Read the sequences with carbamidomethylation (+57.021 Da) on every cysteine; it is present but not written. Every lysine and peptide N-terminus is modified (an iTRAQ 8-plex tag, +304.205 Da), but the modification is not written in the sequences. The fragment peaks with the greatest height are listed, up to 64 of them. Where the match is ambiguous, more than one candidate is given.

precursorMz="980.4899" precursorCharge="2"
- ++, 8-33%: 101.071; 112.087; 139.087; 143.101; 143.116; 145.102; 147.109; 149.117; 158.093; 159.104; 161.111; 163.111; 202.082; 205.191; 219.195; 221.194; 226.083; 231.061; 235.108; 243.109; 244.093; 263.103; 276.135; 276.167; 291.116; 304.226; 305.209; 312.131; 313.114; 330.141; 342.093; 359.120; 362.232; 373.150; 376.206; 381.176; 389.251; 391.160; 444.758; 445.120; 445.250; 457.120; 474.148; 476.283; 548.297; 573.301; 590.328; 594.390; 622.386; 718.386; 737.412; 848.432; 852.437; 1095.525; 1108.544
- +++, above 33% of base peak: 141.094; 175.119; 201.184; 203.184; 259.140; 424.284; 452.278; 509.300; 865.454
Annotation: {"175.119": "y1+", "276.167": "y2+", "389.251": "y3+", "476.283": "y4+", "590.328": "y5+", "718.386": "y6+", "865.454": "y7+", "1108.544": "y9+", "452.278": "b1+", "509.300": "b2+", "622.386": "b3+", "737.412": "b4+", "852.437": "b5+", "1095.525": "b7+", "158.093": "y1-NH3+", "259.140": "y2-NH3+", "573.301": "y5-NH3+", "848.432": "y7-NH3+", "424.284": "a1+", "594.390": "a3+", "202.082": "internal-NS", "231.061": "internal-DD", "235.108": "internal-DF-CO", "243.109": "internal-QN", "244.093": "internal-DQ", "263.103": "internal-DF", "276.135": "internal-FQ", "312.131": "internal-QNS-H2O", "330.141": "internal-QNS", "359.120": "internal-DDQ", "391.160": "internal-QDF", "474.148": "internal-DDQD", "101.071": "imm(Q)", "112.087": "imm(R-NH3)", "305.209": "whole tag"}
Ranking:
1. FGIDDQDFQNSLTR	0.99
PTMs: only the fixed ones
Precursor mass error: +0.6 ppm
Matched intensity: 59%
Bonds covered: 12 of 13
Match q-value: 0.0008
Measured neutral mass: 1958.965 Da
Order not fixed by the main ion series: Q6-D7

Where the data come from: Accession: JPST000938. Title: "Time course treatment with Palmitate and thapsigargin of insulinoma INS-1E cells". Source organism: Rattus rattus. Digest: trypsin. Instrument: LTQ Orbitrap Velos; fragmentation: HCD.